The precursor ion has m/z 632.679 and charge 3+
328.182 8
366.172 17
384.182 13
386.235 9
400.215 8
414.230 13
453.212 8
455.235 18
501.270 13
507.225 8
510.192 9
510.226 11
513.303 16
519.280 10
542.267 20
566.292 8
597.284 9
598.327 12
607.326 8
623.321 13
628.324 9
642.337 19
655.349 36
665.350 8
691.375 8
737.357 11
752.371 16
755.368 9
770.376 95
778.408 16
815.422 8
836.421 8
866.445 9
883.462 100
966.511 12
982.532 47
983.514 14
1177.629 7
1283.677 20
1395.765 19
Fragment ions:
455.235  y4
542.267  y5 +S
655.349  y6 +L
328.182  y6²⁺
770.376  y7 +D
883.462  y8 +L
982.532  y9 +V
598.327  y12²⁺ +GGV
1395.765  y14 +LS
501.270  b5
815.422  b9
752.371  y7-H2O
866.445  y8-NH3
1177.629  y12-H2O
384.182  b4-H2O
453.212  int DLSH
Leading candidate: ATTQVLSGGVVLDLSHGNK
Reliability: 99%
Chemical formula: C81H138N24O28
Theoretical neutral mass: 1895.0112 Da
Share of listed intensity explained: 61%
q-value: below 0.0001
Protein: Complement component 1, q subcomponent, A chain (c1qa, A0A673ZZC4)

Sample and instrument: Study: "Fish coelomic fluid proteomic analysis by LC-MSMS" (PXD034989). Protein cleavage by trypsin. Measurements were performed with timsTOF Pro as the instrument.